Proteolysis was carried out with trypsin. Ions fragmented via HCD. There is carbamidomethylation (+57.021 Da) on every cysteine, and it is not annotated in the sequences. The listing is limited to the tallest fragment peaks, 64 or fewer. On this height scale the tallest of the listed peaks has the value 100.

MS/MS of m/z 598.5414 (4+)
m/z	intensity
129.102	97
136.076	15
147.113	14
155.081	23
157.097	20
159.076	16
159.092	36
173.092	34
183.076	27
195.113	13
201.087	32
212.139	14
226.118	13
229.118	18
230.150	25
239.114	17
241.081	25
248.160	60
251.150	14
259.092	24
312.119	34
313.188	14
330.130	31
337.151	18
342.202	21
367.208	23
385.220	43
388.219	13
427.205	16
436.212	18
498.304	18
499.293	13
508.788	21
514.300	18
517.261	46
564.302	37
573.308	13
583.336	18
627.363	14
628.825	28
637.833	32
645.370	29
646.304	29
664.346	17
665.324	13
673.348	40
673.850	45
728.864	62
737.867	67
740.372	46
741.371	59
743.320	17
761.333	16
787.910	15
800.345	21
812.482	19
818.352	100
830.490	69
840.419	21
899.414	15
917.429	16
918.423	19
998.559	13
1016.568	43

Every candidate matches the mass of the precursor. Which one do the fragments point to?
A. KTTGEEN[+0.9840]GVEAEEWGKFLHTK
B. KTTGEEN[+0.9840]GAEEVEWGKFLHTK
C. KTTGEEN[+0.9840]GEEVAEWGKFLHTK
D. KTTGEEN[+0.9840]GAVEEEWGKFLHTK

Select A (KTTGEEN[+0.9840]GVEAEEWGKFLHTK). b and y ions matched: 19 for A, 15 for B, 15 for C and 16 for D.

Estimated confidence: 0.99
Peak identities: 129.102 is y1-H2O, 147.113 is y1, 157.097 is b3-H2O²⁺, 159.076 is TG internal, 159.092 is immonium W, 173.092 is EA-CO internal, 183.076 is EA-H2O internal, 201.087 is EA internal, 212.139 is b2-H2O, 229.118 is VE internal, 230.150 is b2, 239.114 is HT internal, 241.081 is EE-H2O internal, 248.160 is y2, 251.150 is LH internal, 259.092 is EE internal, 312.119 is EAE-H2O internal, 313.188 is b3-H2O, 330.130 is EAE internal, 367.208 is y3-H2O, 385.220 is y3, 388.219 is b4, 498.304 is y4, 508.788 is y8²⁺, 517.261 is b5, 564.302 is y9-H2O²⁺, 573.308 is y9²⁺, 627.363 is y5-H2O, 628.825 is y10-H2O²⁺, 637.833 is y10²⁺, 645.370 is y5, 646.304 is b6, 664.346 is y11-H2O²⁺, 673.348 is y11²⁺, 673.850 is y11²⁺ isotope, 728.864 is y12-H2O²⁺, 737.867 is y12²⁺, 743.320 is b7-H2O, 761.333 is b7, 800.345 is b8-H2O, 812.482 is y7-H2O, 818.352 is b8, 830.490 is y7, 899.414 is b9-H2O, 917.429 is b9, 998.559 is y8-H2O, 1016.568 is y8